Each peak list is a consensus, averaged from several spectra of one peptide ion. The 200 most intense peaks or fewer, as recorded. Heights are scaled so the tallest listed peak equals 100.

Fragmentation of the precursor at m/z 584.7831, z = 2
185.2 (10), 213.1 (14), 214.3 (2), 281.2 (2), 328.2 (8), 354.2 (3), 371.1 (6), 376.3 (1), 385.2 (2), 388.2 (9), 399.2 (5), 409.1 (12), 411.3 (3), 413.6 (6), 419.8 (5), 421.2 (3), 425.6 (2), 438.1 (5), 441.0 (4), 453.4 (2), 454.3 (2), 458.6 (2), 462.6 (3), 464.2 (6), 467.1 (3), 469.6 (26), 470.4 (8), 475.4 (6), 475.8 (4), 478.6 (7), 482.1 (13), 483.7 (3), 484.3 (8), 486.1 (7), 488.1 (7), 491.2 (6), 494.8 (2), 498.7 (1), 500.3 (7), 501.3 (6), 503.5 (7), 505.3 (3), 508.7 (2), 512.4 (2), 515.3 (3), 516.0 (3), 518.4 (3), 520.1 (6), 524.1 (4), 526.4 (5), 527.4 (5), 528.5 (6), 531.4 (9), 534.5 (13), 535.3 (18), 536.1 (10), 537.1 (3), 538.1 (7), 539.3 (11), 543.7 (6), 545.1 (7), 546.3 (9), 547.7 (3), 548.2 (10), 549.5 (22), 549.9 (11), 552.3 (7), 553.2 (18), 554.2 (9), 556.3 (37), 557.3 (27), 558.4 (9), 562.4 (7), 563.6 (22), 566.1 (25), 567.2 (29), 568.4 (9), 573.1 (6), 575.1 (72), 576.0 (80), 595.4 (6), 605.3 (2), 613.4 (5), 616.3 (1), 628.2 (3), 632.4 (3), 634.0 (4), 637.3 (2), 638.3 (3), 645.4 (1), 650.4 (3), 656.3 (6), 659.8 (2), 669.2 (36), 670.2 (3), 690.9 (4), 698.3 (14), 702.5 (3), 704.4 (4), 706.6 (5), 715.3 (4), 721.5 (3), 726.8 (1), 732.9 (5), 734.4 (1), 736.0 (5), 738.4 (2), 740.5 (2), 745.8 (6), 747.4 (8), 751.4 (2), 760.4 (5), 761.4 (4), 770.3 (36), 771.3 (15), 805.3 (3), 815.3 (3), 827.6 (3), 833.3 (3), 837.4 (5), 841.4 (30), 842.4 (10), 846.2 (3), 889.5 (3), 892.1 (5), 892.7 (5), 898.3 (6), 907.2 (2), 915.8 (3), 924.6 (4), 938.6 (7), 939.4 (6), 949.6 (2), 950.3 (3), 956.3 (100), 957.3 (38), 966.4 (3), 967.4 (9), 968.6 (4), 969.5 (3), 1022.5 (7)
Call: VLDATLM(+15.99)M(+15.99)DK (99%)
Modified residues: oxidation on M7 and oxidation on M8; Calculated monoisotopic mass: 1167.5515 Da; Matched intensity: 38%; Cleavages seen: 8 of 9
Assignments: 956.3: y8, 576.0: parent-H2O^2, 957.3: y8 M+1, 556.3: y4, 669.2: y5, 770.3: y6, 841.4: y7, 535.3: y9^2, 771.3: y6 M+1, 213.1: b2, 409.1: y3, 185.2: a2, 842.4: y7 M+1, 328.2: b3, 500.3: b5, 1022.5: b9, 538.1: y4-H2O, 760.4: b7, 399.2: b4, 613.4: b6, 670.2: y5 M+1

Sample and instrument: Sample organism: Schizosaccharomyces pombe. MS2 fragmentation method: CID. Low-resolution MS/MS; allow 0.5 m/z on fragment masses.